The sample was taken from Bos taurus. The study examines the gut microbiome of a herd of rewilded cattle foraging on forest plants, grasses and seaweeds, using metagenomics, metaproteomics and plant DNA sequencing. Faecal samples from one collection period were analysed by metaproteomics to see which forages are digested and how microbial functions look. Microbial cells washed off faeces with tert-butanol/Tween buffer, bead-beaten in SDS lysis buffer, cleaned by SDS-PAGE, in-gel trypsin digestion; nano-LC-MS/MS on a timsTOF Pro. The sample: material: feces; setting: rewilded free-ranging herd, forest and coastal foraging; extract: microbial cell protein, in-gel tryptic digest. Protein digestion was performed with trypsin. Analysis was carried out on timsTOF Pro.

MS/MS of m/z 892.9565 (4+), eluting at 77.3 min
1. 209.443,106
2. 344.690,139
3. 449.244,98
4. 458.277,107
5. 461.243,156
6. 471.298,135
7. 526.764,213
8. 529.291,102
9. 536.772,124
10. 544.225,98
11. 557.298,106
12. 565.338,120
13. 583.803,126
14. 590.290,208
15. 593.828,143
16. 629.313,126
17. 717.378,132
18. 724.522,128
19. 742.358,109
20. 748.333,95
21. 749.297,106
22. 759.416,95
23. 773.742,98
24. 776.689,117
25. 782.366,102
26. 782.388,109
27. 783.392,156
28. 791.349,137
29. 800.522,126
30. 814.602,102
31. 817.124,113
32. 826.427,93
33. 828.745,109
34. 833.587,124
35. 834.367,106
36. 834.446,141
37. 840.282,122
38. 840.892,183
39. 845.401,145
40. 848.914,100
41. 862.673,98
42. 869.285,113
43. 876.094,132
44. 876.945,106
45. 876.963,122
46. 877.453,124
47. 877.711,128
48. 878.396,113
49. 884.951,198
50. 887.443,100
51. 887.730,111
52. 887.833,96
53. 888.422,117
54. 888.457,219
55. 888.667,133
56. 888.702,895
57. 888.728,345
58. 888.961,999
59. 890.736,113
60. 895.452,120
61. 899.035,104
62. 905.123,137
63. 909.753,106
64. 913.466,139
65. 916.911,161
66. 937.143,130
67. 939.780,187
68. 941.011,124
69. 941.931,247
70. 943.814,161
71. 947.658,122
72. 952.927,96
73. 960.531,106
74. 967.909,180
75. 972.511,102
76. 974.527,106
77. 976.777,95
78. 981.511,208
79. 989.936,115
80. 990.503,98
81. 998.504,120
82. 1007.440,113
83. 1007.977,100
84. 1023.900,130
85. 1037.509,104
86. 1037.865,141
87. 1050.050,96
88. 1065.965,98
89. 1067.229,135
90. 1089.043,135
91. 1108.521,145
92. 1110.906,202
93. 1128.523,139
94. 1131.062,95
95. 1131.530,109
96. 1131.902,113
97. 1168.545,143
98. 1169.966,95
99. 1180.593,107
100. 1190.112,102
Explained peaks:
ion	m/z
y4	461.243
y5 +E	590.290
y17²⁺	1007.977
y28³⁺	1110.906
b5	629.313
b14²⁺	834.446
y9-H2O²⁺	526.764
p-CH4SO⁴⁺	876.945
p-H2O⁴⁺	888.457
p-NH3⁴⁺	888.702
Putative IDs:
1) HTYQVLELELQSLLNM(ox)KEALEHTLEETNAR (about even, 60%)